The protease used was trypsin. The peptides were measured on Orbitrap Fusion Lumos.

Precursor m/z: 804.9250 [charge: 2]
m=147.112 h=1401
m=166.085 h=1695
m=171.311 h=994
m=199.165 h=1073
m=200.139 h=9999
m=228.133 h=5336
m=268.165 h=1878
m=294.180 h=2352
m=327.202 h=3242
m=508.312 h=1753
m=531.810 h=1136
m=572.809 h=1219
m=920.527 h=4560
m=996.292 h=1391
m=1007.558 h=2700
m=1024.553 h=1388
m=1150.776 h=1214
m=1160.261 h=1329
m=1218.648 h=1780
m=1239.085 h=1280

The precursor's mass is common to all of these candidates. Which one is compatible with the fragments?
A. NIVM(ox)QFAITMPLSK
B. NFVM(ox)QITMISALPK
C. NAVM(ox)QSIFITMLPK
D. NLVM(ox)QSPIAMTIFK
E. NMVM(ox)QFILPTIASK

Option D.

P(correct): 99%
Fragment ions: {"y1": 147.112, "y2": 294.180, "y4": 508.312, "y8": 920.527, "y9": 1007.558, "b2": 228.133, "b3": 327.202, "y11-CH4SO": 1218.648, "a2": 200.139}